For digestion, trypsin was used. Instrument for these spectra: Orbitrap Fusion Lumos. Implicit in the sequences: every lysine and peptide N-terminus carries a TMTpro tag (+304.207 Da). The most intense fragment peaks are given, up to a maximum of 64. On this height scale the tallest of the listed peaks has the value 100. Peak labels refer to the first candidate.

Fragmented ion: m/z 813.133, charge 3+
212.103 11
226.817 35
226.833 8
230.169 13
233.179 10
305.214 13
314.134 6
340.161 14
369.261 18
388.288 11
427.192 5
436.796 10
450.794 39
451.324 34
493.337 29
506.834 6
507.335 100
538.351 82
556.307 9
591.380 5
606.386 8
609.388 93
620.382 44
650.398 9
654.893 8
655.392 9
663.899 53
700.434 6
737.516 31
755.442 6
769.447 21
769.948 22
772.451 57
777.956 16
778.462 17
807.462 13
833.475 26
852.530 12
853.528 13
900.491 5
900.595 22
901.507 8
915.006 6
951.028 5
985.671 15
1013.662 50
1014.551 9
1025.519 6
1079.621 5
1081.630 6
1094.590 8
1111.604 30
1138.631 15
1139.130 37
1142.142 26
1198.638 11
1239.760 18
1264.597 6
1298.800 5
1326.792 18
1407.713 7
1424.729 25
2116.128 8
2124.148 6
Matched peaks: y1 451.32 | y2 538.35 | y3 609.39 | y4 772.45 | y6 1014.55 | y7 1111.60 | y7++ 556.31 | y8 1198.64 | y10 1424.73 | b1 737.52 | b1++ 369.26 | b2++ 450.79 | b3 1013.66 | b3++ 507.34 | b5 1239.76 | b5++ 620.38 | b6 1326.79 | b6++ 663.90 | b8++ 769.45 | b9++ 833.48 | b10++ 915.01 | y3-H2O 591.38 | y10-NH3 1407.71 | b6-H2O++ 654.89 | a3 985.67 | a6 1298.80 | prec-NH3+++ 807.46 | int(PN) 212.10 | int(PES) 314.13 | int(PNQ) 340.16 | int(SPNQ) 427.19 | tag ion 305.21 | b6-H2O++ M+1 655.39 | b8++ M+1 769.95
Possible peptides:
1. KYLPESPNQYASK 0.99
PTMs: only the fixed ones
Calculated mass: 2436.3834 Da
Matched intensity: 71%
Measured neutral mass: 2436.377 Da
Order taken from the database: P4-E5